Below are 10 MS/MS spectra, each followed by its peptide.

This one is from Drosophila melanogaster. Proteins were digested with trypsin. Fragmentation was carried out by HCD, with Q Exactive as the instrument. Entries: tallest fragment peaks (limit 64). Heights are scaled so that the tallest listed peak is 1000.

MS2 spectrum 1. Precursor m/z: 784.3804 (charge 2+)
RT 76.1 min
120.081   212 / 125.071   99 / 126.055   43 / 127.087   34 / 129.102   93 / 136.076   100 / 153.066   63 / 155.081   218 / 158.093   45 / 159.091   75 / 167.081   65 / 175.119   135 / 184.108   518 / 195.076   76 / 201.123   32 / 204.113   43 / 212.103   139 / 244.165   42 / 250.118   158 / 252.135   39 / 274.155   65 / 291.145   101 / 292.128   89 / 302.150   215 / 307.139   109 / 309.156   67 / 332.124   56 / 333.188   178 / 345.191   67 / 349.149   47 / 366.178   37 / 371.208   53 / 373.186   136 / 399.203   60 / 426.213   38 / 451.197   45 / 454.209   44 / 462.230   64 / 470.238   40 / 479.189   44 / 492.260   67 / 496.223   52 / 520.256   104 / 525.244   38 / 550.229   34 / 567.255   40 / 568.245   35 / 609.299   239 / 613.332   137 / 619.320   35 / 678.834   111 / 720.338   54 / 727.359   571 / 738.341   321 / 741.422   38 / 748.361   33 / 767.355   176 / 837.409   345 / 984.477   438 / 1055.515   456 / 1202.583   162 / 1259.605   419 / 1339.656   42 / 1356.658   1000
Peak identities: y1 +R at 175.12; y3 +SA at 333.19; y4 +E at 462.23; y5 +F at 609.30; y6 +E at 738.34; y7 +V at 837.41; y8 +F at 984.48; y9 +A at 1055.52; y10 +F at 1202.58; y11 +G at 1259.61; y12 +P at 1356.66; y12^2+ at 678.83; y13^2+ +P at 727.36; b2 +NP at 212.10; b3 +P at 309.16; b4 +G at 366.18; y1-NH3 at 158.09; b2-NH3 at 195.08; b3-H2O at 291.15; b3-NH3 at 292.13; b4-NH3 at 349.15; b5-NH3 at 496.22; b6-NH3 at 567.26; a2 at 184.11; PG-CO internal at 127.09; PG internal at 155.08; PPG internal at 252.14; PGF internal at 302.15; PGFA internal at 373.19; PPGF internal at 399.20; PPGFA internal at 470.24; PGFAF internal at 520.26; PGFAFV internal at 619.32; Imm-F at 120.08
Matches: {"NPPGFAFVEFESAR": "almost certain"}
Formula: C73H102N18O21 | Theoretical neutral mass: 1566.7467 Da | Cleavages seen: 12 of 13 | From protein: Serine/arginine-rich splicing factor x16 (x16, Q9V3V0) | Stretches of unproven order: S12-A13

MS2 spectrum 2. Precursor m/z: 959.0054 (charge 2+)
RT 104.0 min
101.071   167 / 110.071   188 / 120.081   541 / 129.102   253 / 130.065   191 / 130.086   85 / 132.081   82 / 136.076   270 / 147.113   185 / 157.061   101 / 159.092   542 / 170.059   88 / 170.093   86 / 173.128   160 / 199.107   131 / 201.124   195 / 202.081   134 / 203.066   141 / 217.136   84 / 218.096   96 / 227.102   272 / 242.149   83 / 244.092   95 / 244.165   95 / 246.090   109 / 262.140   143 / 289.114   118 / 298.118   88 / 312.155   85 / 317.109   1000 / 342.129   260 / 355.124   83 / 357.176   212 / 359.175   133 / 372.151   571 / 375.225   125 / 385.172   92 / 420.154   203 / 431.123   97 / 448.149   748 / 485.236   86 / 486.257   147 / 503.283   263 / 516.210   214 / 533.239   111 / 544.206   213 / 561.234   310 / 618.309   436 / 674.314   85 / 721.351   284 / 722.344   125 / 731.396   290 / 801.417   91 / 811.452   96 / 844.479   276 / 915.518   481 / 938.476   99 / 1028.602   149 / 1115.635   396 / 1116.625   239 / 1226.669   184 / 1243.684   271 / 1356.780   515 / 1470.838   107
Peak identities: y1 +K at 147.11; y2 +D at 262.14; y3 +L at 375.23; y4 +Q at 503.28; y5 +D at 618.31; y6 +L at 731.40; y7 +L at 844.48; y8 +A at 915.52; y9 +I at 1028.60; y10 +S at 1115.64; y11 +Q at 1243.68; y12 +I at 1356.78; b2 +SD at 203.07; b3 +N at 317.11; b4 +M at 448.15; b5 +I at 561.23; b6 +I at 674.31; y1-H2O at 129.10; y1-NH3 at 130.09; y4-NH3 at 486.26; y11-NH3 at 1226.67; b4-NH3 at 431.12; b5-NH3 at 544.21; a3 at 289.11; a4 at 420.15; a5 at 533.24; SI-CO internal at 173.13; SI internal at 201.12; NM-CO internal at 218.10; IQ internal at 242.15; DQ internal at 244.09; NM internal at 246.09; LDQ internal at 357.18; NMI internal at 359.18; Imm-Q at 101.07
Matches: {"SDNMIIQSIALLDQLDK": "almost certain"}
Formula: C82H141N21O29S | Theoretical neutral mass: 1915.9925 Da | Cleavages seen: 15 of 16 | From protein: Nucleolar protein 56 (Nop56, Q8IGT5) | Stretches of unproven order: S1-D2

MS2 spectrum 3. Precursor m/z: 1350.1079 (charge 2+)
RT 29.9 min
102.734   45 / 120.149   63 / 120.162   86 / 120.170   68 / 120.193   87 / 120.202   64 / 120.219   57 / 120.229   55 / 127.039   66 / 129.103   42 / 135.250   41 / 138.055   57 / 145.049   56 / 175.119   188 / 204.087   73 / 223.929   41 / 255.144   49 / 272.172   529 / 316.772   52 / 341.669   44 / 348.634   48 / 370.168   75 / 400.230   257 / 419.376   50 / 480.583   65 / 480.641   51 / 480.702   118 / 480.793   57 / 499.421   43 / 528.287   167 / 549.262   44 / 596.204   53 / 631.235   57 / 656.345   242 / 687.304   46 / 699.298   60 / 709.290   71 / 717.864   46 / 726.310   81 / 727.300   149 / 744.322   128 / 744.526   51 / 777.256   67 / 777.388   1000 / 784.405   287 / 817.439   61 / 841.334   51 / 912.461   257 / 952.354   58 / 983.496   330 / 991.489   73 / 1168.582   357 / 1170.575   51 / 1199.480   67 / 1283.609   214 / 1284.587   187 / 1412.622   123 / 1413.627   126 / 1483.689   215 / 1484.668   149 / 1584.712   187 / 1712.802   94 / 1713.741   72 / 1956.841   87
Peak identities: y1 +R at 175.12; y2 +P at 272.17; y3 +Q at 400.23; y4 +Q at 528.29; y5 +Q at 656.35; y6 +Q at 784.41; y7 +Q at 912.46; y8 +A at 983.50; y10 +GQ at 1168.58; y11 +D at 1283.61; y13 +AE at 1483.69; y15 +QT at 1712.80; b9 at 631.24; b10 +L at 744.32; y2-NH3 at 255.14; b10-H2O at 726.31; b10-NH3 at 727.30; b11-NH3 at 841.33; b14-NH3 at 1199.48
Matches: {"GGGGGSGSNLNEQTAEDGQAQQQQQPR": "almost certain"}
Formula: C104H167N39O46 | Theoretical neutral mass: 2698.1927 Da | Cleavages seen: 14 of 26 | Stretches of unproven order: G1-N9, N11-E12, Q13-T14, A15-E16, G18-Q19

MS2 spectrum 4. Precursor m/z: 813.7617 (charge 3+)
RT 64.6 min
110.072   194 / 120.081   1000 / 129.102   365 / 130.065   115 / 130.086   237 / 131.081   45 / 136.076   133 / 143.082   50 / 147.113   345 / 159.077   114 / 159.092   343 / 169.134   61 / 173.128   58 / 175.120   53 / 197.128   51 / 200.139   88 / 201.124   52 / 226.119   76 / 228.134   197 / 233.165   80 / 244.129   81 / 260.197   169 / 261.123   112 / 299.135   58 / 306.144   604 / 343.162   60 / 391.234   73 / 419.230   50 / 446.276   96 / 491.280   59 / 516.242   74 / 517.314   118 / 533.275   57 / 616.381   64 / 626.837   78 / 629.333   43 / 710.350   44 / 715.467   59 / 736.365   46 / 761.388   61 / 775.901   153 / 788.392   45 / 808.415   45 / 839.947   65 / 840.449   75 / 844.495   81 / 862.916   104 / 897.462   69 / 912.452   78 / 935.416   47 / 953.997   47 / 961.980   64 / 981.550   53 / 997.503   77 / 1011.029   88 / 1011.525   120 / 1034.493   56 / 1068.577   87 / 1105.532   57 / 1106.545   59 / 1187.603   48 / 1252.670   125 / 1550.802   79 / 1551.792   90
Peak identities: y1 +K at 147.11; y2 +I at 260.20; y3 +W at 446.28; y4 +A at 517.31; y5 +V at 616.38; y7 +EV at 844.50; y8 +H at 981.55; y8^2+ at 491.28; y9 +S at 1068.58; y11 +PS at 1252.67; y11^2+ at 626.84; y14 +PSN at 1550.80; y14^2+ at 775.90; y15^2+ +K at 839.95; y16^2+ +D at 897.46; y17^2+ +L at 954.00; y18^2+ +N at 1011.03; b2 +TG at 159.08; b3 +F at 306.14; b4 +I at 419.23; b5 +N at 533.28; b7 +LD at 761.39; b11 at 1187.60; b16^2+ at 862.92; b17^2+ +V at 912.45; b18^2+ +V at 961.98; b19^2+ +A at 997.50; y1-H2O at 129.10; y1-NH3 at 130.09; b5-NH3 at 516.24; b6-NH3 at 629.33; a2 at 131.08; a4 at 391.23; IN-CO internal at 200.14; IN internal at 228.13; DK internal at 244.13; PSN internal at 299.14; NLD internal at 343.16; Imm-H at 110.07; Imm-F at 120.08; Imm-W at 159.09; y15^2+ 13C at 840.45; y18^2+ 13C at 1011.53
Matches: {"TGFINLDKPSNPSSHEVVAWIK": "almost certain"}
Formula: C111H171N29O33 | Theoretical neutral mass: 2438.2594 Da | Cleavages seen: 17 of 21 | Stretches of unproven order: T1-G2, P9-N11, P12-S13

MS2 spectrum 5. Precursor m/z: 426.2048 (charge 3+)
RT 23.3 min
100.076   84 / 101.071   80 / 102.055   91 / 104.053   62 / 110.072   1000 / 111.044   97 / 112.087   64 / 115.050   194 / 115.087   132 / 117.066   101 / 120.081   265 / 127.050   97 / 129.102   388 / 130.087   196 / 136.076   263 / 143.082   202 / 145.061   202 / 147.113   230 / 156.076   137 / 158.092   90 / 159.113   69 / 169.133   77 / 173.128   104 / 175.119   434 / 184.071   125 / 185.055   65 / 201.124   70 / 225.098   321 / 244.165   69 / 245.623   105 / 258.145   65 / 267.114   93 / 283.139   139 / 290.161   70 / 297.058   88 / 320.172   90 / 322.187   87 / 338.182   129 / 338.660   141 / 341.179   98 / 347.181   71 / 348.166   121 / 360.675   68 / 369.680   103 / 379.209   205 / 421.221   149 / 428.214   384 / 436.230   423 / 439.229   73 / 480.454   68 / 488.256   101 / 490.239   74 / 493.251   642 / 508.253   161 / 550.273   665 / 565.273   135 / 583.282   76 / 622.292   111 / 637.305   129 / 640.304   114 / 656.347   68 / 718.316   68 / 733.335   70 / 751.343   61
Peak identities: y1 +R at 175.12; y2 +F at 322.19; y3 +G at 379.21; y4 +G at 436.23; y5 +G at 493.25; y6 +G at 550.27; y7 +S at 637.31; y9 +GG at 751.34; b2 +HS at 225.10; b3 +I at 338.18; b4 +T at 439.23; b6 +SG at 583.28; b7 +G at 640.30; y1-NH3 at 158.09; y8-H2O^2+ at 338.66; y9-H2O at 733.34; b3-H2O at 320.17; b4-H2O at 421.22; b5-H2O at 508.25; b6-H2O at 565.27; b6-H2O^2+ at 283.14; b7-H2O at 622.29; GG internal at 115.05; SG-CO internal at 117.07; SG-H2O internal at 127.05; SG internal at 145.06; SI-CO internal at 173.13; SI internal at 201.12; Imm-H at 110.07; Imm-R-NH3 at 112.09; Imm-F at 120.08
Matches: {"HSITSGGSGGGGFR": "almost certain"}
Formula: C52H81N19O19 | Theoretical neutral mass: 1275.5956 Da | Cleavages seen: 12 of 13 | From protein: RNA-binding protein Rsf1 (Rsf1, Q24491) | Stretches of unproven order: H1-S2

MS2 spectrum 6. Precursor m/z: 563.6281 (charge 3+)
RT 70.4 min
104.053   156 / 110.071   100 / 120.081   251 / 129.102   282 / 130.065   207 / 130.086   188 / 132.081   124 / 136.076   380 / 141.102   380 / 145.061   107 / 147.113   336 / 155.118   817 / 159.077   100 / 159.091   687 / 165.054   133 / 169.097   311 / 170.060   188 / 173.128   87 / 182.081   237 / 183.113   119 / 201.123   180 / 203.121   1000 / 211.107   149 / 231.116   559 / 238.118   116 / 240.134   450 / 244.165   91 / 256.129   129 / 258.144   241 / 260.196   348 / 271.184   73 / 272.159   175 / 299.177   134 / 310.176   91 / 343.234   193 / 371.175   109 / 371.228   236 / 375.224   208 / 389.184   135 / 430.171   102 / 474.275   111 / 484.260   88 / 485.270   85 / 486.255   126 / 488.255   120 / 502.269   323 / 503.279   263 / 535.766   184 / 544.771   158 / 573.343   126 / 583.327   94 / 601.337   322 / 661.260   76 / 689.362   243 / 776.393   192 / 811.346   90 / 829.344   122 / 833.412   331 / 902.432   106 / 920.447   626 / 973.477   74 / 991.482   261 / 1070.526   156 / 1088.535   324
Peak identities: y1 +K at 147.11; y2 +L at 260.20; y3 +D at 375.22; y4 +Q at 503.28; y5 +W at 689.36; y6 +S at 776.39; y7 +G at 833.41; y8 +S at 920.45; y9 +A at 991.48; y10 +P at 1088.54; y10^2+ at 544.77; b2 +VM at 231.12; b5 +VTG at 488.26; b6 +L at 601.34; y1-H2O at 129.10; y1-NH3 at 130.09; y4-H2O at 485.27; y4-NH3 at 486.26; y8-H2O at 902.43; y9-H2O at 973.48; y10-H2O at 1070.53; y10-H2O^2+ at 535.77; b6-H2O at 583.33; a2 at 203.12; a6 at 573.34; PA-CO internal at 141.10; SG internal at 145.06; TG internal at 159.08; PA internal at 169.10; VT-CO internal at 173.13; VT-H2O internal at 183.11; VT internal at 201.12; PAS-H2O internal at 238.12; VTG-H2O internal at 240.13; PAS internal at 256.13; VTG internal at 258.14; TGL internal at 272.16; VTGL internal at 371.23; MVTG internal at 389.18; WQD internal at 430.17; Imm-M at 104.05; Imm-W at 159.09
Matches: {"VMVTGLPASGSWQDLK": "almost certain"}
Formula: C75H121N19O23S | Theoretical neutral mass: 1687.8603 Da | Cleavages seen: 12 of 15 | From protein: LD40489p (SF2, Q9V3W7) | Stretches of unproven order: V1-M2, V3-G5

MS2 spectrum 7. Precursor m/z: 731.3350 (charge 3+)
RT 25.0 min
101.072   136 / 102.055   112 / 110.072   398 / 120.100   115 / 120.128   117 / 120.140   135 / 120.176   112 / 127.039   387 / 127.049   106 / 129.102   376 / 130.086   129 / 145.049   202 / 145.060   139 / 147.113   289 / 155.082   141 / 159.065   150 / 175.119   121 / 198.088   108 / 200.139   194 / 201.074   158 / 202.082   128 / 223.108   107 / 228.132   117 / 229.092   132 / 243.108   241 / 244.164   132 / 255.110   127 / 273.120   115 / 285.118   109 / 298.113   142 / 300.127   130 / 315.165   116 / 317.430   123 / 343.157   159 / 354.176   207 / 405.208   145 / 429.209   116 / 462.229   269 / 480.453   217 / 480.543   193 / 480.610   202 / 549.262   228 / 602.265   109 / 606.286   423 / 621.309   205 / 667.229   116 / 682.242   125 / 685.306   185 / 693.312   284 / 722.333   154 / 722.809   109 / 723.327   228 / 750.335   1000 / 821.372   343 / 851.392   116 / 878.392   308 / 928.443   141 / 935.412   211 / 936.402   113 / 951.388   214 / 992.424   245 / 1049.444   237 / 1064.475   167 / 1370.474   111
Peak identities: y1 +K at 147.11; y5 at 405.21; y6 +G at 462.23; y7 +S at 549.26; y8 +G at 606.29; y9 +S at 693.31; y10 +G at 750.34; y11 +A at 821.37; y12 +G at 878.39; y13 +G at 935.41; y14 +G at 992.42; y15 +G at 1049.44; b3 +LGG at 228.13; b4 +S at 315.17; b13 at 928.44; y1-H2O at 129.10; y1-NH3 at 130.09; y6-NH3^2+ at 223.11; a3 at 200.14; GGS internal at 202.08; GGGG internal at 229.09; GAGG internal at 243.11; GGSA internal at 273.12
Matches: {"LGGSAGSGVGAGGAGSGGGGAGSGSGSGGGK": "almost certain"}
Formula: C83H138N32O38 | Theoretical neutral mass: 2190.9850 Da | Cleavages seen: 15 of 30 | Stretches of unproven order: L1-G3, A5-G13, A14-S16, S27-G30

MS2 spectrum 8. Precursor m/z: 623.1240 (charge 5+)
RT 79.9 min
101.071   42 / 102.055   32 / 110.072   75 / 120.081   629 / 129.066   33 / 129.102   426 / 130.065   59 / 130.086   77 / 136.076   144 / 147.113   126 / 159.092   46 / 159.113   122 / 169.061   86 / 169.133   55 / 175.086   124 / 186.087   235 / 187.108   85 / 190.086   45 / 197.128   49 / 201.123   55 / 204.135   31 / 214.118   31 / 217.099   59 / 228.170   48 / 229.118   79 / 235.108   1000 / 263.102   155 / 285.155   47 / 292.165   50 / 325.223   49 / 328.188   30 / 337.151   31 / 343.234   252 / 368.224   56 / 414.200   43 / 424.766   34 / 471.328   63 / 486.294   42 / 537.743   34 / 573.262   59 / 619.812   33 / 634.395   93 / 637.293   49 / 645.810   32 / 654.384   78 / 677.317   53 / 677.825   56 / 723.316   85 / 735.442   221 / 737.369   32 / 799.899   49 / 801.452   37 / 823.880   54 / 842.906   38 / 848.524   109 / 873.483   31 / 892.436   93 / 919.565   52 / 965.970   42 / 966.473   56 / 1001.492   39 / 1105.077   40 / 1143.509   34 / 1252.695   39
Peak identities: y1 +K at 147.11; y3 +PV at 343.23; y4 +K at 471.33; y5 +Y at 634.40; y6 +T at 735.44; y6^2+ at 368.22; y7 +L at 848.52; y7^2+ at 424.77; y8 +A at 919.57; y11 +GEF at 1252.70; y19^2+ at 1105.08; b2 +DF at 263.10; y1-H2O at 129.10; y1-NH3 at 130.09; y2-H2O at 228.17; y3-H2O at 325.22; a2 at 235.11; PV-CO internal at 169.13; GQ internal at 186.09; PV internal at 197.13; VE-CO internal at 201.12; VE internal at 229.12; GQV internal at 285.16; YK internal at 292.17; VEV internal at 328.19; GQVE internal at 414.20; Imm-Q at 101.07; Imm-E at 102.06; Imm-H at 110.07; Imm-F at 120.08; Imm-Y at 136.08
Matches: {"DFGQVEVKPEM[Oxidation]IGHYLGEFALTYKPVK": "highly likely"}
Formula: C145H219N33O41S | Theoretical neutral mass: 3110.5787 Da | Cleavages seen: 10 of 26 | From protein: 40S ribosomal protein S15 (RpS15, Q7JZW2) | Stretches of unproven order: D1-F2, G3-K8, P9-L16, G17-F19, P25-V26

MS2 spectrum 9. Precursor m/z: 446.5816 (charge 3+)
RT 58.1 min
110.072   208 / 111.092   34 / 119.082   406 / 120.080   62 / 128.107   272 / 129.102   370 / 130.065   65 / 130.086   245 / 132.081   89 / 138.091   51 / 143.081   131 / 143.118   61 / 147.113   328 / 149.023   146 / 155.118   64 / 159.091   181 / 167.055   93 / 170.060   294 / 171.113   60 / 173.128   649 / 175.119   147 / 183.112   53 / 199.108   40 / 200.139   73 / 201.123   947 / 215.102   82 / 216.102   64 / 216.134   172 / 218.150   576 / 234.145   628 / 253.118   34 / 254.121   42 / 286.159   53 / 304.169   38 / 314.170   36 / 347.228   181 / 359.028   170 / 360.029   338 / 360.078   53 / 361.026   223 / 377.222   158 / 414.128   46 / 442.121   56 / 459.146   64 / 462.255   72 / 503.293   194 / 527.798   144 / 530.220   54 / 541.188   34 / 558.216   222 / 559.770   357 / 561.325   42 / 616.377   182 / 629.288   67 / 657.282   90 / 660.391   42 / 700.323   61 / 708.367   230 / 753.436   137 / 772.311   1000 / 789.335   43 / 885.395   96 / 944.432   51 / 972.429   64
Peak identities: y1 +R at 175.12; y4 +SQL at 503.29; y5 +I at 616.38; y6 +H at 753.44; y6^2+ at 377.22; Imm-H at 110.07; Imm-W at 159.09
Matches: {"WEGLVHISQLR": "highly likely"}
Formula: C61H96N18O16 | Theoretical neutral mass: 1336.7252 Da | Cleavages seen: 4 of 10 | From protein: ATP-dependent RNA helicase DHX8 (pea, A1Z9L3) | Stretches of unproven order: W1-V5, S8-L10

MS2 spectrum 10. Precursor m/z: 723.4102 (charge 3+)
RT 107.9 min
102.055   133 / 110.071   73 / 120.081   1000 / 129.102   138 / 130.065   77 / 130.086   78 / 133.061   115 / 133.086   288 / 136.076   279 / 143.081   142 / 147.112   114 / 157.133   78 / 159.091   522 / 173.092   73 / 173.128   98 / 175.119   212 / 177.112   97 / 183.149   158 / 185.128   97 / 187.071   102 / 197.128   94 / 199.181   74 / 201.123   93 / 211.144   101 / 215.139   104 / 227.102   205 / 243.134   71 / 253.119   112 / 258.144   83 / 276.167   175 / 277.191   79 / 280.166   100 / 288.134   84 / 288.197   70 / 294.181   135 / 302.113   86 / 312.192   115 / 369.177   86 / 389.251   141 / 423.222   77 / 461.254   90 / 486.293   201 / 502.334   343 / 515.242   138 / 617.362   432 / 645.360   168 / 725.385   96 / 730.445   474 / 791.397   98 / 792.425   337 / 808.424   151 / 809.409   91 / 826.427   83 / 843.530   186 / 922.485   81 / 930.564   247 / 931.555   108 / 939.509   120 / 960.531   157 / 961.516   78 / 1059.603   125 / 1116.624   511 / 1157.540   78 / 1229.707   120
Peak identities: y1 +R at 175.12; y2 +T at 276.17; y3 +L at 389.25; y4 +L at 502.33; y5 +D at 617.36; y6 +L at 730.45; y7 +L at 843.53; y8 +S at 930.56; y9 +E at 1059.60; y10 +G at 1116.62; y11 +L at 1229.71; b2 +LA at 185.13; b5 +DNT at 515.24; b7 +PI at 725.39; b8 +T at 826.43; b9 +I at 939.51; b8-H2O at 808.42; b8-NH3 at 809.41; b9-NH3 at 922.49; a2 at 157.13; TPI-H2O internal at 294.18; TPI internal at 312.19; Imm-E at 102.06
Matches: {"LADNTPITILGESLLDLLTR": "almost certain"}
Formula: C96H166N24O32 | Theoretical neutral mass: 2167.2100 Da | Cleavages seen: 15 of 19 | From protein: RE28271p (Dmel\CG5726, Q7JRH5) | Stretches of unproven order: L1-A2, D3-T5, P6-I7